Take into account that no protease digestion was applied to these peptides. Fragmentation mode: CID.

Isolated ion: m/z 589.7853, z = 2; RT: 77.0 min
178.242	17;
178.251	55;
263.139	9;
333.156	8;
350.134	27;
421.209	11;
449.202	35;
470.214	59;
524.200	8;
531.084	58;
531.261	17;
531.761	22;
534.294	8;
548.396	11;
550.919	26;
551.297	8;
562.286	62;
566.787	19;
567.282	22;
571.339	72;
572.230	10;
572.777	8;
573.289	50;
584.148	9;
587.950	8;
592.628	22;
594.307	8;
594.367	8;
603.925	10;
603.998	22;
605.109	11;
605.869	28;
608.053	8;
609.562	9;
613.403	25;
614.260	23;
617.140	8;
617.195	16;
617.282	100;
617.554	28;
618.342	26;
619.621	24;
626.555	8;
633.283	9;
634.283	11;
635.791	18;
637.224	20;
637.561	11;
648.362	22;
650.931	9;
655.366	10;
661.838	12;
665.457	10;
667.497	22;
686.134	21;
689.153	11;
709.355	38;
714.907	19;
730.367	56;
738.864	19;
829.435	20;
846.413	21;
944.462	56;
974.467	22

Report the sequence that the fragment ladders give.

From precursor m/z 589.7853 and charge 2+, the neutral mass comes to 1177.556 Da.

The y-ion series, read from the C-terminus, with a start of 19.018 (water plus a proton):
y2 333.156: +314.138 = a gap that may be Q + W (this step gives no order)
y3 470.214: +137.058 = H
y4 617.282: +147.068 = F
y5 730.367: +113.085 = L/I
y6 829.435: +99.068 = V
y7 944.462: +115.027 = D
Remainder from the last y ion to MH+: 234.10 = a gap that may be A + Y, or F + S, or H + P (this step gives no order)

Here is the b series, read from the N-terminus and starting from a proton (1.007):
b ion 350.134: +349.127 = a gap that may be W + Y (this step gives no order)
b ion 449.202: +99.068 = V
b ion 562.286: +113.084 = L/I
b ion 709.355: +147.069 = F
b ion 846.413: +137.058 = H
b ion 974.467: +128.054 = Q
Gap from the last b ion to MH+ - H2O: 186.09 = W

What the steps support is (234.10 Da)DVLFHQW; they leave the rest open. Any L could be I.

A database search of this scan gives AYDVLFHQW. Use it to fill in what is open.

Gap 234.10 -> AY (234.100)
Calculated mass 1177.556 Da; observed 1177.556 Da.

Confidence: almost certain
Peak identities: 333.156 is y2+ | 350.134 is b3+ | 421.209 is a4+ | 449.202 is b4+ | 470.214 is y3+ | 534.294 is a5+ | 562.286 is b5+ | 617.282 is y4+ | 709.355 is b6+ | 730.367 is y5+ | 829.435 is y6+ | 846.413 is b7+ | 944.462 is y7+ | 974.467 is b8+